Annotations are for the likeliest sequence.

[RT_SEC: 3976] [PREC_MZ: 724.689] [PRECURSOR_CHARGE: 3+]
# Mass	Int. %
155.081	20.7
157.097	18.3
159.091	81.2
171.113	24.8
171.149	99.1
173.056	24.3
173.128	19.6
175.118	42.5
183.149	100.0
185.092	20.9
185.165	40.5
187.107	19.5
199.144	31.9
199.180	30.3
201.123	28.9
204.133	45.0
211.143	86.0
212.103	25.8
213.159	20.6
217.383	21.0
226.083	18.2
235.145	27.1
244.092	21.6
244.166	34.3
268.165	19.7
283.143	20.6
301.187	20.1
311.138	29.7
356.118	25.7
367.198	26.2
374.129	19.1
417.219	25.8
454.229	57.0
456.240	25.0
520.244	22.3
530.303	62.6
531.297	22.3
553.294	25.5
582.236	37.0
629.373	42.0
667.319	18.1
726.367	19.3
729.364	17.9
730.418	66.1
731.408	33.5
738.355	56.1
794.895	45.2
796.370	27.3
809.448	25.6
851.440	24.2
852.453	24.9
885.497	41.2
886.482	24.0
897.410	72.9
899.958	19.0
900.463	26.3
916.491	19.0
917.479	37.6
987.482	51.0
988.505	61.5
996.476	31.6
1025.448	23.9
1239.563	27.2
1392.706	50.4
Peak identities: b2 = 173.056, y2-NH3 = 187.107, y2 = 204.133, int(GGP) = 212.103, int(GPL) = 268.165, b5-H2O = 356.118, y3 = 367.198, b5 = 374.129, y4 = 454.229, y5 = 553.294, y13++ = 738.355, y14++ = 794.895, y15++ = 851.440, y16++ = 899.958, y8-NH3 = 900.463, y8 = 917.479, y9 = 988.505
ID: GDSGGPLLC(cam)NNVAH(cam)GIVSYGK
ID confidence: leaning
Measured neutral mass: 2171.045 Da

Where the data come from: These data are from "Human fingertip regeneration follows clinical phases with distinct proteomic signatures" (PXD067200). This one is from Homo sapiens. Sample conditions: material: wound fluid; clinical group: fingertip amputation wound; treatment: silicone finger cap. Proteins were cut into peptides with trypsin. Measured on Q Exactive HF.